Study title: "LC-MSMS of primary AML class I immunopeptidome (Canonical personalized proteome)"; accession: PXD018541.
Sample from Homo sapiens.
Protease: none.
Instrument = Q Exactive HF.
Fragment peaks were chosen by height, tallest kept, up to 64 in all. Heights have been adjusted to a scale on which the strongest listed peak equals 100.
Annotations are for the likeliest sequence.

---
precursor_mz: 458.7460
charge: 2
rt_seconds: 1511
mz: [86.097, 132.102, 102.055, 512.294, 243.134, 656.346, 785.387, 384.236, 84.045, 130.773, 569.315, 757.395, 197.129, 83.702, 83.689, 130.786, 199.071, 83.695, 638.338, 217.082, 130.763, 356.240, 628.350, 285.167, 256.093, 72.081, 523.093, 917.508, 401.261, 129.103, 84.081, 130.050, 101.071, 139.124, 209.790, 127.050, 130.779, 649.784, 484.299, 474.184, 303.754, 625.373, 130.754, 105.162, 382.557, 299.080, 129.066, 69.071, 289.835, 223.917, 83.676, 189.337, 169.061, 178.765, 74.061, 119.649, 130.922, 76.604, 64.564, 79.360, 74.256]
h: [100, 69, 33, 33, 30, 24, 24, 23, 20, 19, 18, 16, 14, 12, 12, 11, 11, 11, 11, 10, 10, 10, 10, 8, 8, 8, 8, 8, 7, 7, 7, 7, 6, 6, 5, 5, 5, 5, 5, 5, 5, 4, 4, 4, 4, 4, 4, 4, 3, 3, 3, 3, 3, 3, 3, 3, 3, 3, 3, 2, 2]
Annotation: 86.097 [immonium L/I] | 132.102 [y1] | 102.055 [immonium E] | 512.294 [b4] | 243.134 [y2-H2O] | 656.346 [b6] | 785.387 [b7] | 384.236 [b3] | 84.045 [immonium E-H2O] | 569.315 [b5] | 757.395 [a7] | 199.071 [int SE-H2O] | 638.338 [b6-H2O] | 217.082 [int SE] | 356.240 [a3] | 628.350 [a6] | 285.167 [b2] | 72.081 [immonium V] | 101.071 [immonium Q] | 484.299 [a4]
Likeliest peptide: RQVQGSEI, almost certain, 99%
Calculated mass: 915.4774 Da | Precursor error: +0.1 ppm | Source protein: Vacuolar protein sorting-associated protein 28 homolog (VPS28, Q9UK41) | Species: Homo sapiens | Precursor neutral mass: 915.477 Da